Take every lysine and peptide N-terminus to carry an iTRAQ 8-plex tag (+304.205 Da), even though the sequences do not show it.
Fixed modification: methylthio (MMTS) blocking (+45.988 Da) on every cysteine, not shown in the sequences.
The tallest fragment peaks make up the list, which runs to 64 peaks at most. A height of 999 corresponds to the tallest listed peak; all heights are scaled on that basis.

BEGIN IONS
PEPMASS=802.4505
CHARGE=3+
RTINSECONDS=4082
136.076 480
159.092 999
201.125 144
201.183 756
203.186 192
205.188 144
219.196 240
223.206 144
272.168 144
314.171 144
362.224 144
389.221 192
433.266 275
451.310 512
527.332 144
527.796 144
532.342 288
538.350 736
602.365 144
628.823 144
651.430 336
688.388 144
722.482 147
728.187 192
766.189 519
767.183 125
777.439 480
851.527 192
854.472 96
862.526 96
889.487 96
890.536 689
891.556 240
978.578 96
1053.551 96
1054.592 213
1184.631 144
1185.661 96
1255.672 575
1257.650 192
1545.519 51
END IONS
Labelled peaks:
451.310: y1 +K
538.350: y2 +S
651.430: y3 +L
722.482: y4 +A
851.527: y5 +E
433.266: b2 +GA
532.342: b3 +V
777.439: b6 +SSA
890.536: b7 +L
1184.631: b9 +YM
1255.672: b10 +A
602.365: y8-H2O^2
688.388: b5-H2O
862.526: a7
201.125: internal LS
314.171: internal LEA
136.076: immonium Y
159.092: immonium W
First choice: GAVSSALYMAWLEALSK, near certain
Chemical formula: C96[13C]14H177N25[15N]2O30S; Monoisotopic mass: 2404.3286 Da; Mass error: +0.5 ppm; Bonds covered: 11 of 16; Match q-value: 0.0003; Source protein: Solute carrier family 12 member 2 (SLC12A2, P55011); Location: 1176-1192; Observed mass: 2404.330 Da; Residues whose order the peaks leave open: G1-A2, S4-A6, Y8-M9, W11-L12

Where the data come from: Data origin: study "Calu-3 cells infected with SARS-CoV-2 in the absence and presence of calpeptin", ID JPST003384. Sample source (organism): Homo sapiens. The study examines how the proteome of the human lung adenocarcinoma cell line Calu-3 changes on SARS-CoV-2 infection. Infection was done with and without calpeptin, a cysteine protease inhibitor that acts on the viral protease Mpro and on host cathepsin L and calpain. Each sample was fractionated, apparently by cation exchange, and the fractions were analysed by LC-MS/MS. Sample conditions: strain: Calu-3; material: cells. The protease here was trypsin. The measurements were made on TripleTOF 5600.